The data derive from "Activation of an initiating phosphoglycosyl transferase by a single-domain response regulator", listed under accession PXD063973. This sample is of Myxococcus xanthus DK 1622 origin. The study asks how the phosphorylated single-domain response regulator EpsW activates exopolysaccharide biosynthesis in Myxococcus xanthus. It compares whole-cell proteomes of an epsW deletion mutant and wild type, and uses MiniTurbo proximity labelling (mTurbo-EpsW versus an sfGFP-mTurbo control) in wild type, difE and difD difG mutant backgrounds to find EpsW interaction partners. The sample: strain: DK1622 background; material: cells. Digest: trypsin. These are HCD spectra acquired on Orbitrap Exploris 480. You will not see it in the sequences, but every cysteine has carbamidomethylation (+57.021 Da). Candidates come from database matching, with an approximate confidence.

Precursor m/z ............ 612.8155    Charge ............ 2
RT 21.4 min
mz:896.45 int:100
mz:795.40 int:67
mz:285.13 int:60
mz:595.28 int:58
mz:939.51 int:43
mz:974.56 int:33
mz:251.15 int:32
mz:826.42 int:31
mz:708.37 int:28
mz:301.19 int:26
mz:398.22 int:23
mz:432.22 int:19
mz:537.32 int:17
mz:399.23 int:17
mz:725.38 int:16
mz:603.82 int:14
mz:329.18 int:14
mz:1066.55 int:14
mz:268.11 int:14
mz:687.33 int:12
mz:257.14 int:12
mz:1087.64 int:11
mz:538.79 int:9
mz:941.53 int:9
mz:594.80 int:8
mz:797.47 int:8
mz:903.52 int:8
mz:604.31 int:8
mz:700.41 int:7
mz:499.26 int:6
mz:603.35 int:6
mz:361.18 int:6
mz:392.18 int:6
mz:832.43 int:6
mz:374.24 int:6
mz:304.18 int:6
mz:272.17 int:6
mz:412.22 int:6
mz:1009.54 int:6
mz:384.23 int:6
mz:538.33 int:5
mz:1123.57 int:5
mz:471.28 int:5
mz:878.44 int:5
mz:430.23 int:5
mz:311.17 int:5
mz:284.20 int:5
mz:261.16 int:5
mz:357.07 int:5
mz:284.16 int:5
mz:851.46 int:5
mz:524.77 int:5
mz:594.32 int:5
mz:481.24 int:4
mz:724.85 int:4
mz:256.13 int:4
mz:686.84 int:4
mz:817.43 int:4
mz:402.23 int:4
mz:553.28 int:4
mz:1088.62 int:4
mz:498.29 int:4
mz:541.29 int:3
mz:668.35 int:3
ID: TGGLTSLYAEGR
Chance of being right: 99%
Next best: none in contention
Mods: none | Elemental formula: C52H85N15O19 | Theoretical neutral mass: 1223.6146 Da | Explained intensity: 42% | Observed mass: 1223.616 Da
Peaks accounted for:
361.18: y3+
432.22: y4+
595.28: y5+
708.37: y6+
795.40: y7+
896.45: y8+
1009.54: y9+
1066.55: y10+
1123.57: y11+
329.18: b4+
430.23: b5+
878.44: y8-H2O+
524.77: y10-H2O++
553.28: y11-H2O++
311.17: b4-H2O+
412.22: b5-H2O+
301.19: a4+
402.23: a5+
Looks chimeric with: FHLTGMPPAPR (2+, m/z 612.32): b2+ 285.13, b3+ 398.22, y5+ 537.32, y6+ 668.35, y7+ 725.38, y8+ 826.42, y9+ 939.51